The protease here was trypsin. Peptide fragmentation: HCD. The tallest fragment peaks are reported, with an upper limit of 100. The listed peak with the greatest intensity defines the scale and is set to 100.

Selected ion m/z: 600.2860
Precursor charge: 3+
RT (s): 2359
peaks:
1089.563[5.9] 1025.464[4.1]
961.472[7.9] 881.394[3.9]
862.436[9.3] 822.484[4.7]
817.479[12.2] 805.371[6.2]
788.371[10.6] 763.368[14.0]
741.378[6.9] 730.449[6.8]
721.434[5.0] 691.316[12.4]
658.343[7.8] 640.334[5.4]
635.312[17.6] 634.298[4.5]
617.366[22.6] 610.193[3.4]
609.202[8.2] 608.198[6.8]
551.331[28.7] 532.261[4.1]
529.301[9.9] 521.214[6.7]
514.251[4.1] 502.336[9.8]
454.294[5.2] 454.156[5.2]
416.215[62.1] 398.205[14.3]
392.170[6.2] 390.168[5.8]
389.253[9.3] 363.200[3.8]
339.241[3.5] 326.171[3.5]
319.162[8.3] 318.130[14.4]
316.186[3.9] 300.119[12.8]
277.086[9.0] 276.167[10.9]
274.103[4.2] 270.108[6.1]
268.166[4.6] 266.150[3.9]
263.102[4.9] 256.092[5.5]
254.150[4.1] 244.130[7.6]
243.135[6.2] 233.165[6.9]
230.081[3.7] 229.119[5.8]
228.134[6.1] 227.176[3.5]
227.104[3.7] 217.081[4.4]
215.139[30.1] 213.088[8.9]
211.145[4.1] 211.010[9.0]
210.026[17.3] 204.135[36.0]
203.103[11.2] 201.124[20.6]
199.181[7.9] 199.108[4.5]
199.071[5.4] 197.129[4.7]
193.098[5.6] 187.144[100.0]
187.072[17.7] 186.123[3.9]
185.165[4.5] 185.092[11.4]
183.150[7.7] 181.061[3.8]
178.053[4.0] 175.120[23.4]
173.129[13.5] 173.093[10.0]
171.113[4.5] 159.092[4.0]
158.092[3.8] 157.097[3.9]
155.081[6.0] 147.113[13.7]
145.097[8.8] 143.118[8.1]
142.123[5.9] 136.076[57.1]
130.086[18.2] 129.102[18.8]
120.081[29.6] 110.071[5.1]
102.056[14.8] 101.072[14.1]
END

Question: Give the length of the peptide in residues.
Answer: Peptide length = 16 residues.

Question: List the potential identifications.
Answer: TITTDIEGYM[Oxidation]ELPDGK - secure

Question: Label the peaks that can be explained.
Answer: a2 = 187.144; y4 = 416.215; Imm-Y = 136.076; y2 = 204.135; b2 = 215.139; y1-H2O = 129.102; y1-NH3 = 130.086; Imm-E = 102.056; int TTD = 318.130; y4-H2O = 398.205; y1 = 147.113; int TTD-H2O = 300.119; y5 = 529.301; y3 = 319.162; y6 = 658.343; y7-CH4SO = 741.378; y7 = 805.371; int PDG = 270.108; int M[Oxidation]EL = 390.168; y6-H2O = 640.334; b2-H2O = 197.129; y11 2+ = 634.298; b5-H2O = 514.251; b5 = 532.261; y9 = 1025.464; y2-H2O = 186.123; b3 = 316.186; int LPD = 326.171

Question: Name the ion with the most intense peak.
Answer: m/z 187.144 represents a2, namely the first 2 residues (TI), charge 1+, minus CO.